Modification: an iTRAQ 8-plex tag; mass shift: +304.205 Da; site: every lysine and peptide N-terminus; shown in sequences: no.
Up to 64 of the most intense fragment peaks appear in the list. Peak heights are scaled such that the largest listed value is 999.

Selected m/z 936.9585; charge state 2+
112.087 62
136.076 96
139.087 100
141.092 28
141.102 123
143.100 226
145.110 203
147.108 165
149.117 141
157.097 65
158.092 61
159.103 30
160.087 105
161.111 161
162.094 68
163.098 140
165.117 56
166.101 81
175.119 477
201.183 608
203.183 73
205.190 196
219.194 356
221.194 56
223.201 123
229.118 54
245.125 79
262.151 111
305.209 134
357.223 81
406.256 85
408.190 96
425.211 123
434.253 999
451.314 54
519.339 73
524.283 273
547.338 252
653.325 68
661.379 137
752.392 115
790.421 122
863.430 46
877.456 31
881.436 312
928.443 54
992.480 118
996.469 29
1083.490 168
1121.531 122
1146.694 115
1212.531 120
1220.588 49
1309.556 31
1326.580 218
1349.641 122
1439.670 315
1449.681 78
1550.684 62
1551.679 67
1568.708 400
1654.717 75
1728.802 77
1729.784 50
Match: EINESDEVEVYSR (high)
Modifications: only the fixed ones
Elemental formula: C72[13C]7H125N20[15N]O31
Precursor error: -1.7 ppm
Intensity explained: 54%
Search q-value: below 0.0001
Taxon: Acanthochromis polyacanthus
Measured neutral mass: 1871.902 Da
Order taken from the database: none
Explained peaks:
434.25 → b1+
175.12 → y1+
1439.67 → y12+
881.44 → y7+
524.28 → y4+
547.34 → b2+
1326.58 → y11+
1083.49 → y9+
661.38 → b3+
425.21 → y3+
1349.64 → b9+
790.42 → b4+
1121.53 → b7+
1212.53 → y10+
992.48 → b6+
752.39 → y6+
262.15 → y2+
408.19 → y3-NH3+
136.08 → imm Y
406.26 → a1+
245.13 → y2-NH3+
519.34 → a2+
653.33 → y5+
112.09 → imm R-NH3
158.09 → y1-NH3+
229.12 → internal EV
928.44 → precursor-NH3++
1220.59 → b8+
863.43 → y7-H2O+
1309.56 → y11-NH3+
877.46 → b5+
996.47 → y8+

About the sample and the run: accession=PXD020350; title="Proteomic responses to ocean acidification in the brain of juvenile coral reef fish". The sample was obtained from Acanthochromis polyacanthus. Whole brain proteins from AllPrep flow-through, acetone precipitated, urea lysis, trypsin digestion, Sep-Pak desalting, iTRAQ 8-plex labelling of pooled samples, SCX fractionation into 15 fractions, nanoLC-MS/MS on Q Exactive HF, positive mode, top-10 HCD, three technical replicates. Recorded for this sample: material: whole brain; time: juvenile, 5 weeks old; extract: protein, tryptic peptides, SCX fractionated; mixed channels: control and elevated CO2 (short-term, long-term, inter-generational) for sensitive and tolerant parental phenotypes. Digestion protease: trypsin. Note that the instrument was Q Exactive HF.